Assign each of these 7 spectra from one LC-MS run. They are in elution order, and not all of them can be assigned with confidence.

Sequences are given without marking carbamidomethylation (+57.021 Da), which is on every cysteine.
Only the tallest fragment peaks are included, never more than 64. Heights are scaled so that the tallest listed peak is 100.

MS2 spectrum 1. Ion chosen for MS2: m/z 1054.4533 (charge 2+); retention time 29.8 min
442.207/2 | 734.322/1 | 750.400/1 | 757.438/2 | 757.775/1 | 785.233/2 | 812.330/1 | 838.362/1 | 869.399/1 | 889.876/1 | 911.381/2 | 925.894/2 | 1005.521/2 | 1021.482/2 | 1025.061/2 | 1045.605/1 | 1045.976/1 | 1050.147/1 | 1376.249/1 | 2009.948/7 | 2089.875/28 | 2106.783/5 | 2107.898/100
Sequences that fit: {"EEEPTGWEEPS(+79.97)PESIRR": "tentative, 55%"}
Peak identities:
442.207/2 unassigned | 734.322/1 unassigned | 750.400/1 unassigned | 757.438/2 y_6 | 757.775/1 unassigned | 785.233/2 unassigned | 812.330/1 unassigned | 838.362/1 unassigned | 869.399/1 unassigned | 889.876/1 unassigned | 911.381/2 unassigned | 925.894/2 unassigned | 1005.521/2 unassigned | 1021.482/2 y_8 | 1025.061/2 unassigned | 1045.605/1 unassigned | 1045.976/1 unassigned | 1050.147/1 unassigned | 1376.249/1 unassigned | 2009.948/7 unassigned | 2089.875/28 unassigned | 2106.783/5 unassigned | 2107.898/100 parent

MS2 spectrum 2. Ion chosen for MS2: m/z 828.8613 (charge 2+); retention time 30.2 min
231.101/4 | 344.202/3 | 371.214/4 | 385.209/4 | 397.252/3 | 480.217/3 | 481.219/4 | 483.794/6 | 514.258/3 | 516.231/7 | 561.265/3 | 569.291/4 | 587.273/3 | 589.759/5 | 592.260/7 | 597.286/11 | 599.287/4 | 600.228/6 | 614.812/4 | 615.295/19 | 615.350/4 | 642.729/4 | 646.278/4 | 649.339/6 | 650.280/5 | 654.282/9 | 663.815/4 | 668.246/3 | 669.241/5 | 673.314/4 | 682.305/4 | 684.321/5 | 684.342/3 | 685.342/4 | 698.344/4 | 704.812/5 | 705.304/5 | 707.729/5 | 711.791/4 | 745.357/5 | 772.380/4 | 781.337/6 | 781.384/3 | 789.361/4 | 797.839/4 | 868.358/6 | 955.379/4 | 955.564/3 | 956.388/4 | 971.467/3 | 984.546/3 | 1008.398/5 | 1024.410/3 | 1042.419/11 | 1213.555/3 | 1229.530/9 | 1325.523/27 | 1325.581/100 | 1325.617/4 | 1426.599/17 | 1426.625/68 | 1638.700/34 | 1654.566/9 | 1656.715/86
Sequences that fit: {"TETPSVSSSLY(+79.97)SYR": "tentative, 60%", "TETPSVSSSLYSY(+79.97)R": "doubtful, 35%"}
Peak identities, taking the likeliest candidate:
231.101/4 b_2 | 344.202/3 unassigned | 371.214/4 unassigned | 385.209/4 TPSV internal | 397.252/3 unassigned | 480.217/3 unassigned | 481.219/4 unassigned | 483.794/6 unassigned | 514.258/3 unassigned | 516.231/7 b_5 | 561.265/3 unassigned | 569.291/4 unassigned | 587.273/3 unassigned | 589.759/5 unassigned | 592.260/7 unassigned | 597.286/11 b_6-H2O | 599.287/4 unassigned | 600.228/6 unassigned | 614.812/4 unassigned | 615.295/19 b_6 | 615.350/4 unassigned | 642.729/4 unassigned | 646.278/4 unassigned | 649.339/6 unassigned | 650.280/5 unassigned | 654.282/9 y_11-H2O 2+ | 663.815/4 unassigned | 668.246/3 y_4 | 669.241/5 unassigned | 673.314/4 unassigned | 682.305/4 unassigned | 684.321/5 b_7-H2O | 684.342/3 unassigned | 685.342/4 unassigned | 698.344/4 unassigned | 704.812/5 y_12-H2O 2+ | 705.304/5 y_12-NH3 2+ | 707.729/5 unassigned | 711.791/4 unassigned | 745.357/5 unassigned | 772.380/4 unassigned | 781.337/6 y_5 | 781.384/3 unassigned | 789.361/4 b_8 | 797.839/4 unassigned | 868.358/6 y_6 | 955.379/4 y_7 | 955.564/3 unassigned | 956.388/4 y_7 isotope | 971.467/3 b_10-H2O | 984.546/3 unassigned | 1008.398/5 unassigned | 1024.410/3 y_8-H2O | 1042.419/11 y_8 | 1213.555/3 unassigned | 1229.530/9 unassigned | 1325.523/27 unassigned | 1325.581/100 y_11 | 1325.617/4 unassigned | 1426.599/17 unassigned | 1426.625/68 y_12 | 1638.700/34 unassigned | 1654.566/9 unassigned | 1656.715/86 parent

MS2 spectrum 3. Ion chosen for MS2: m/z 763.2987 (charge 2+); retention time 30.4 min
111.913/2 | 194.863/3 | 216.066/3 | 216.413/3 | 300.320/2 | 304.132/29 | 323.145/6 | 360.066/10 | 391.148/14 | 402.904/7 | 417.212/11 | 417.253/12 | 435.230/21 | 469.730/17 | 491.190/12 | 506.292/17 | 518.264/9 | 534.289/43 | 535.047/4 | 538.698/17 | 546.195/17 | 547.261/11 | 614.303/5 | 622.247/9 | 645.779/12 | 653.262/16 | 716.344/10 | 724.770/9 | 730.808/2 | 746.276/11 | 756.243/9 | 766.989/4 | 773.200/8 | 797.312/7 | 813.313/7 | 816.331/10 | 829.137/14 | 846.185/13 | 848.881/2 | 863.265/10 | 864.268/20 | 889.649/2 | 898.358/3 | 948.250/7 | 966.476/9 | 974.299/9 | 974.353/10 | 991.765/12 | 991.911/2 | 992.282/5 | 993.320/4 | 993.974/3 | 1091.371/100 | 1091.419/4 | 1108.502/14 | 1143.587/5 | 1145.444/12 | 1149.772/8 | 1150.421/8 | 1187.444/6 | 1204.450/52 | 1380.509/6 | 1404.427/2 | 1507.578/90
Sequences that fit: {"GYTLVEY(+79.97)ETY(+79.97)K": "confident, 98%"}
Formula: C64H94N12O27P2
Theoretical neutral mass: 1524.5827 Da
Precursor mass error: +0.1 ppm
Peak identities:
111.913/2 unassigned | 194.863/3 unassigned | 216.066/3 unassigned | 216.413/3 unassigned | 300.320/2 unassigned | 304.132/29 b_3-H2O | 323.145/6 unassigned | 360.066/10 unassigned | 391.148/14 unassigned | 402.904/7 unassigned | 417.212/11 b_4-H2O | 417.253/12 unassigned | 435.230/21 b_4 | 469.730/17 unassigned | 491.190/12 y_3 | 506.292/17 unassigned | 518.264/9 unassigned | 534.289/43 b_5 | 535.047/4 unassigned | 538.698/17 unassigned | 546.195/17 y_7 2+ | 547.261/11 unassigned | 614.303/5 unassigned | 622.247/9 unassigned | 645.779/12 unassigned | 653.262/16 y_9 2+ | 716.344/10 unassigned | 724.770/9 unassigned | 730.808/2 unassigned | 746.276/11 unassigned | 756.243/9 unassigned | 766.989/4 unassigned | 773.200/8 unassigned | 797.312/7 unassigned | 813.313/7 unassigned | 816.331/10 unassigned | 829.137/14 unassigned | 846.185/13 unassigned | 848.881/2 unassigned | 863.265/10 y_5 | 864.268/20 unassigned | 889.649/2 unassigned | 898.358/3 unassigned | 948.250/7 unassigned | 966.476/9 unassigned | 974.299/9 y_6-H2O | 974.353/10 unassigned | 991.765/12 unassigned | 991.911/2 unassigned | 992.282/5 unassigned | 993.320/4 unassigned | 993.974/3 unassigned | 1091.371/100 y_7 | 1091.419/4 unassigned | 1108.502/14 unassigned | 1143.587/5 unassigned | 1145.444/12 unassigned | 1149.772/8 unassigned | 1150.421/8 unassigned | 1187.444/6 y_8-NH3 | 1204.450/52 y_8 | 1380.509/6 unassigned | 1404.427/2 unassigned | 1507.578/90 unassigned

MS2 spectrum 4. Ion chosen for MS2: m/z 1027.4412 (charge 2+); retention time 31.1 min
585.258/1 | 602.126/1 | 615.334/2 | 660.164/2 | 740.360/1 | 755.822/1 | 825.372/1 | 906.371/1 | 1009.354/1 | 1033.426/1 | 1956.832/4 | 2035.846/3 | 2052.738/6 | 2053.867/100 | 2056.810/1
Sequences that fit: {"LEYNY(+79.97)NSHNVYIMADK": "doubtful, 20%", "LEY(+79.97)NYNSHNVYIMADK": "doubtful, 15%", "LEYNYNS(+79.97)HNVYIMADK": "doubtful, 15%", "LEYNYNSHNVY(+79.97)IMADK": "doubtful, 5%"}
Peak identities, taking the likeliest candidate:
585.258/1 unassigned | 602.126/1 unassigned | 615.334/2 unassigned | 660.164/2 unassigned | 740.360/1 y_6 | 755.822/1 unassigned | 825.372/1 unassigned | 906.371/1 y_14 2+ | 1009.354/1 unassigned | 1033.426/1 unassigned | 1956.832/4 unassigned | 2035.846/3 unassigned | 2052.738/6 unassigned | 2053.867/100 parent | 2056.810/1 unassigned

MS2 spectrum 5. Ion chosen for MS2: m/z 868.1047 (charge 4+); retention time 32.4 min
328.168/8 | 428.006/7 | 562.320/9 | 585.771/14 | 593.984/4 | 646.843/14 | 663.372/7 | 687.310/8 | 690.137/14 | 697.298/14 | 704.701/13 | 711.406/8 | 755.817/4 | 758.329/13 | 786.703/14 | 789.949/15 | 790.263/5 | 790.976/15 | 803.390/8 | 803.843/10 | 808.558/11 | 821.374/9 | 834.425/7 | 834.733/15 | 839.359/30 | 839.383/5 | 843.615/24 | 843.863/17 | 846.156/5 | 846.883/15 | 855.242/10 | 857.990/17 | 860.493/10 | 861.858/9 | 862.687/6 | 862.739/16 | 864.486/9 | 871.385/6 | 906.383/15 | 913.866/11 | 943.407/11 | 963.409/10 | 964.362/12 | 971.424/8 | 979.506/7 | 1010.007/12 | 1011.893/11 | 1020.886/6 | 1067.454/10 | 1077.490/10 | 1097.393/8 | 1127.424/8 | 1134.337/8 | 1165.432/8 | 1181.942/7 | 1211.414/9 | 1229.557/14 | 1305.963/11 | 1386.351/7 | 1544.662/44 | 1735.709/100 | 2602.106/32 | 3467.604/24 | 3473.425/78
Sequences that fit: {"SVRDEVFHTDQDDPS(+79.97)SS(+79.97)DDEGMPYTRPVK": "doubtful, 20%", "SVRDEVFHTDQDDPS(+79.97)S(+79.97)SDDEGMPYTRPVK": "doubtful, 20%", "SVRDEVFHTDQDDPSS(+79.97)S(+79.97)DDEGMPYTRPVK": "doubtful, 15%"}
Peak identities, taking the likeliest candidate:
328.168/8 unassigned | 428.006/7 unassigned | 562.320/9 unassigned | 585.771/14 unassigned | 593.984/4 unassigned | 646.843/14 unassigned | 663.372/7 unassigned | 687.310/8 unassigned | 690.137/14 unassigned | 697.298/14 unassigned | 704.701/13 unassigned | 711.406/8 unassigned | 755.817/4 unassigned | 758.329/13 unassigned | 786.703/14 unassigned | 789.949/15 unassigned | 790.263/5 unassigned | 790.976/15 unassigned | 803.390/8 unassigned | 803.843/10 unassigned | 808.558/11 unassigned | 821.374/9 b_14 2+ | 834.425/7 unassigned | 834.733/15 unassigned | 839.359/30 unassigned | 839.383/5 unassigned | 843.615/24 parent-H3PO4 4+ | 843.863/17 parent-H3PO4 4+ isotope | 846.156/5 unassigned | 846.883/15 unassigned | 855.242/10 unassigned | 857.990/17 unassigned | 860.493/10 y_7 | 861.858/9 unassigned | 862.687/6 unassigned | 862.739/16 unassigned | 864.486/9 unassigned | 871.385/6 unassigned | 906.383/15 unassigned | 913.866/11 unassigned | 943.407/11 unassigned | 963.409/10 unassigned | 964.362/12 unassigned | 971.424/8 unassigned | 979.506/7 unassigned | 1010.007/12 unassigned | 1011.893/11 y_17-H2O 2+ | 1020.886/6 y_17 2+ | 1067.454/10 unassigned | 1077.490/10 unassigned | 1097.393/8 unassigned | 1127.424/8 unassigned | 1134.337/8 unassigned | 1165.432/8 unassigned | 1181.942/7 unassigned | 1211.414/9 b_20 2+ | 1229.557/14 unassigned | 1305.963/11 unassigned | 1386.351/7 unassigned | 1544.662/44 b_13 | 1735.709/100 unassigned | 2602.106/32 unassigned | 3467.604/24 unassigned | 3473.425/78 unassigned

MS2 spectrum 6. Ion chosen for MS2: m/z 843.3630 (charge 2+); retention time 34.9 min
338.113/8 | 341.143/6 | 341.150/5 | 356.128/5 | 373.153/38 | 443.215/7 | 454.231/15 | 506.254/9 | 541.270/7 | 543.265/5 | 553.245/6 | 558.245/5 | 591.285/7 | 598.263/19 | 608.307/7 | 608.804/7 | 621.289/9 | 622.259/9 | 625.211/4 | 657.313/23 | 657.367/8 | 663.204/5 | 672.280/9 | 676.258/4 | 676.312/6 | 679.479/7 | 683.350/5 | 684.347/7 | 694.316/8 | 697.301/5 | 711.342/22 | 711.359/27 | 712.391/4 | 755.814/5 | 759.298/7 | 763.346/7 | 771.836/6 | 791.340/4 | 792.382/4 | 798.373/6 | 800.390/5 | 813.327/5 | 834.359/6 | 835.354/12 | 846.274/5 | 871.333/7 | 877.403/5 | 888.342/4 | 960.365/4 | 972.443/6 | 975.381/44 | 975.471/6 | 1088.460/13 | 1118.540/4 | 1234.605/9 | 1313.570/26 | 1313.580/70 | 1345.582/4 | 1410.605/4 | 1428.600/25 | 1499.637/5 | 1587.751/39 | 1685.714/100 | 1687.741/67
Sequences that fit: {"WADPQISESNFS(+79.97)PK": "fairly confident, 95%", "WADPQISES(+79.97)NFSPK": "doubtful, 5%"}
Formula: C72H105N18O27P
Theoretical neutral mass: 1684.7134 Da
Precursor mass error: -1.2 ppm
Peak identities, taking the likeliest candidate:
338.113/8 unassigned | 341.143/6 DPQ internal | 341.150/5 unassigned | 356.128/5 unassigned | 373.153/38 b_3 | 443.215/7 unassigned | 454.231/15 DPQI internal | 506.254/9 unassigned | 541.270/7 unassigned | 543.265/5 unassigned | 553.245/6 unassigned | 558.245/5 unassigned | 591.285/7 unassigned | 598.263/19 b_5 | 608.307/7 y_11-H3PO4 2+ | 608.804/7 y_11-H3PO4 2+ isotope | 621.289/9 unassigned | 622.259/9 unassigned | 625.211/4 unassigned | 657.313/23 unassigned | 657.367/8 unassigned | 663.204/5 unassigned | 672.280/9 y_5 | 676.258/4 unassigned | 676.312/6 unassigned | 679.479/7 unassigned | 683.350/5 a_6 | 684.347/7 unassigned | 694.316/8 b_6-NH3 | 697.301/5 unassigned | 711.342/22 b_6 | 711.359/27 unassigned | 712.391/4 unassigned | 755.814/5 unassigned | 759.298/7 y_6 | 763.346/7 unassigned | 771.836/6 unassigned | 791.340/4 unassigned | 792.382/4 unassigned | 798.373/6 b_7 | 800.390/5 unassigned | 813.327/5 unassigned | 834.359/6 parent-H2O 2+ | 835.354/12 unassigned | 846.274/5 unassigned | 871.333/7 y_7-NH3 | 877.403/5 y_8-H3PO4 | 888.342/4 y_7 | 960.365/4 unassigned | 972.443/6 unassigned | 975.381/44 y_8 | 975.471/6 unassigned | 1088.460/13 y_9 | 1118.540/4 y_10-H3PO4 | 1234.605/9 unassigned | 1313.570/26 unassigned | 1313.580/70 y_11 | 1345.582/4 unassigned | 1410.605/4 y_12-H2O | 1428.600/25 y_12 | 1499.637/5 y_13 | 1587.751/39 unassigned | 1685.714/100 parent | 1687.741/67 unassigned

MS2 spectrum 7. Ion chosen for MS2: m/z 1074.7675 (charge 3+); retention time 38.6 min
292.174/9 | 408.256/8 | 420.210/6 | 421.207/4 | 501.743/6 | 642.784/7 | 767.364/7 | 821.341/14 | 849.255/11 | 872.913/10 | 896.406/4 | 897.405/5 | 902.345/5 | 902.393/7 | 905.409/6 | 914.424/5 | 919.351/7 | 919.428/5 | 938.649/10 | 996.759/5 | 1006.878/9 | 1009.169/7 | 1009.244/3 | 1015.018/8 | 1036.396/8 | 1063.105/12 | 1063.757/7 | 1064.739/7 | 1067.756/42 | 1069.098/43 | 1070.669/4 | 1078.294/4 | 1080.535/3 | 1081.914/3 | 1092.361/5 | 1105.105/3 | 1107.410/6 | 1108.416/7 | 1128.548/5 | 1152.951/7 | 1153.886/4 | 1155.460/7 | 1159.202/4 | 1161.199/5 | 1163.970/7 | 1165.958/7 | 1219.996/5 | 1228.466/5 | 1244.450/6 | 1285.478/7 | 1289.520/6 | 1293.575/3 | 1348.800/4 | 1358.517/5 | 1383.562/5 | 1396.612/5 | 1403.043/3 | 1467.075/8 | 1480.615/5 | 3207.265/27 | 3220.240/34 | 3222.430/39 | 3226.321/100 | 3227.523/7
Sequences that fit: {"QHPPADSSVTMEDMNEY(+79.97)SNIEEFAEGSK": "fairly confident, 85%"}
Formula: C131H197N34O55PS2
Theoretical neutral mass: 3221.2843 Da
Precursor mass error: -1.1 ppm
Peak identities:
292.174/9 unassigned | 408.256/8 unassigned | 420.210/6 y_4 | 421.207/4 unassigned | 501.743/6 b_10-H2O 2+ | 642.784/7 unassigned | 767.364/7 y_7 | 821.341/14 unassigned | 849.255/11 unassigned | 872.913/10 unassigned | 896.406/4 y_8 | 897.405/5 unassigned | 902.345/5 unassigned | 902.393/7 b_9-NH3 | 905.409/6 unassigned | 914.424/5 unassigned | 919.351/7 unassigned | 919.428/5 b_9 | 938.649/10 unassigned | 996.759/5 unassigned | 1006.878/9 b_17 2+ | 1009.169/7 unassigned | 1009.244/3 unassigned | 1015.018/8 unassigned | 1036.396/8 y_17 2+ | 1063.105/12 unassigned | 1063.757/7 unassigned | 1064.739/7 unassigned | 1067.756/42 unassigned | 1069.098/43 parent-NH3 3+ | 1070.669/4 unassigned | 1078.294/4 unassigned | 1080.535/3 unassigned | 1081.914/3 unassigned | 1092.361/5 unassigned | 1105.105/3 unassigned | 1107.410/6 b_19 2+ | 1108.416/7 unassigned | 1128.548/5 unassigned | 1152.951/7 unassigned | 1153.886/4 unassigned | 1155.460/7 b_20-NH3 2+ | 1159.202/4 unassigned | 1161.199/5 unassigned | 1163.970/7 b_20 2+ | 1165.958/7 unassigned | 1219.996/5 unassigned | 1228.466/5 b_21 2+ | 1244.450/6 unassigned | 1285.478/7 unassigned | 1289.520/6 unassigned | 1293.575/3 unassigned | 1348.800/4 unassigned | 1358.517/5 unassigned | 1383.562/5 unassigned | 1396.612/5 unassigned | 1403.043/3 unassigned | 1467.075/8 unassigned | 1480.615/5 unassigned | 3207.265/27 unassigned | 3220.240/34 unassigned | 3222.430/39 unassigned | 3226.321/100 unassigned | 3227.523/7 unassigned

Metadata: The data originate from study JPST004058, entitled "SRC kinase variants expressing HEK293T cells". The sample is from Homo sapiens. Experimental condition: strain: HEK293T; material: cell lysate; extract: TiO2 phosphopeptide enrichment. Digestion was done with trypsin.